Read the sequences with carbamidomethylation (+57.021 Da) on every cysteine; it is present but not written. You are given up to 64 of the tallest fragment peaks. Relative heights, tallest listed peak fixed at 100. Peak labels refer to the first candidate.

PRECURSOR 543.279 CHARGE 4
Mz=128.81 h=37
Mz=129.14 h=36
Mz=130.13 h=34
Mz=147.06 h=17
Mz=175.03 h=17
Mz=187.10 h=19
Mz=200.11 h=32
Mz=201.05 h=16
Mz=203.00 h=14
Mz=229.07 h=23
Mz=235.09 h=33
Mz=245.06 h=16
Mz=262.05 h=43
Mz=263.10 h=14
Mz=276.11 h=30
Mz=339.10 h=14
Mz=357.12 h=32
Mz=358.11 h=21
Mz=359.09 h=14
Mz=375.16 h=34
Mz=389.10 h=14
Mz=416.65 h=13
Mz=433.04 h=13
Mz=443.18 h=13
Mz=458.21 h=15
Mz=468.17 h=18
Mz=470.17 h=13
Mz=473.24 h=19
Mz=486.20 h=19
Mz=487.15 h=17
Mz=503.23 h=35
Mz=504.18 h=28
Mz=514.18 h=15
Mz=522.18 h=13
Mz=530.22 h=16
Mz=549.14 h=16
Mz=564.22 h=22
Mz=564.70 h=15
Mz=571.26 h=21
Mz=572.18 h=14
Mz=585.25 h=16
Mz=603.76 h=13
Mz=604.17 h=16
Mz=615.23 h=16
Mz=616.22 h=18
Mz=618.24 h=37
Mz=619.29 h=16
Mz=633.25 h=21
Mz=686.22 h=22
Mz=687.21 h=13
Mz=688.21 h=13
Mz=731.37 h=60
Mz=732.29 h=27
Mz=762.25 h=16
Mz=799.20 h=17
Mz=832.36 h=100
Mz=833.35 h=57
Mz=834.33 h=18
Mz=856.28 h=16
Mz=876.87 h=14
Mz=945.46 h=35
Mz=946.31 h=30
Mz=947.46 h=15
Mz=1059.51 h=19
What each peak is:
147.06 → y1
262.05 → y2
375.16 → y3
503.23 → y4
618.24 → y5
731.37 → y6
832.36 → y7
945.46 → y8
473.24 → y8^2
1059.51 → y9
530.22 → y9^2
603.76 → y10^2
276.11 → b2
389.10 → b3
633.25 → b5
762.25 → b6
245.06 → y2-17
357.12 → y3-18
615.23 → b5-18
616.22 → b5-17
486.20 → b4-18 or y4-17
619.29 → y5 isotope
732.29 → y6 isotope
833.35 → y7 isotope
Possible peptides: {"FKLDEESDFNLTLDKLDK": "firm"}
Modified residues: none | Theoretical neutral mass: 2169.0841 Da | Backbone bonds with an ion: 14 of 17 | Protein: Peptidase-like (Tery_1892, Q114C6) | Residues: 42-59

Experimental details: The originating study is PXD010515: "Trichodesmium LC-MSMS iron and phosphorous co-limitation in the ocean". In terms of species, the sample is from Trichodesmium erythraeum IMS101. Recorded for this sample: strain: IMS101. Digest: trypsin. Instrument of acquisition: Orbitrap Fusion. Low-resolution MS/MS; allow 0.5 m/z on fragment masses.